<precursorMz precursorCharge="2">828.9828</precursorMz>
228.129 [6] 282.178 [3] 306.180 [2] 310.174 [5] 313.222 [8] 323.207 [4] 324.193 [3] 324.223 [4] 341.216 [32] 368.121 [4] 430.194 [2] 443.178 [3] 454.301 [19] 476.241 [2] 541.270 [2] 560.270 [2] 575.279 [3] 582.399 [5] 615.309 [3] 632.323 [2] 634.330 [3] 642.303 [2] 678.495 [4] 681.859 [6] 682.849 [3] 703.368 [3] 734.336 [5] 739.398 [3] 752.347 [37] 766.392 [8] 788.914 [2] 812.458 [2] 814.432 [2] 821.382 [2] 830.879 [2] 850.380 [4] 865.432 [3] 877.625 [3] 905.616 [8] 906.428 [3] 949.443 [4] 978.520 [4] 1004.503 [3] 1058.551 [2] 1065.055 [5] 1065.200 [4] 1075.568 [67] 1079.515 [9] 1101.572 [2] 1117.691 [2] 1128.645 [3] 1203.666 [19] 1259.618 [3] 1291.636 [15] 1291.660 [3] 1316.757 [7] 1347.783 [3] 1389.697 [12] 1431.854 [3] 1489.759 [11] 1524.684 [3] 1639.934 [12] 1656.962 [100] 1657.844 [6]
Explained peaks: 310.174 [y2] | 313.222 [a3] | 323.207 [b3-H2O] | 324.193 [b3-NH3] | 341.216 [b3] | 443.178 [int. PDTE] | 454.301 [b4] | 582.399 [b5] | 734.336 [y6-H2O] | 752.347 [y6] | 865.432 [y7] | 877.625 [a8] | 905.616 [b8] | 978.520 [y8] | 1058.551 [y9-NH3] | 1075.568 [y9] | 1117.691 [b10] | 1203.666 [y10] | 1316.757 [y11] | 1347.783 [b12] | 1656.962 [precursor]
Sequence: NLLLKPLLPDTEYK
Estimated probability: 0.99
Theoretical neutral mass: 1655.9498 Da
Mass error: +0.7 ppm
Source protein: Collagen alpha-1(XIV) chain (COL14A1, Q05707)
Residues: 792-805
Species: Homo sapiens
Precursor neutral mass: 1655.951 Da
Cleavage: one end was not made by the enzyme
Residues the ladder does not order: N1-L3, P9-D10, T11-E12, Y13-K14

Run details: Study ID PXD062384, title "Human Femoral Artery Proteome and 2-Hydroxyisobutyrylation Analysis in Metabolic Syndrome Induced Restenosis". Sampled organism(s): Homo sapiens. Protein cleavage by trypsin. Analysis was carried out on timsTOF Pro. Where isotope peaks gave a fragment's charge, it was converted to its singly charged m/z.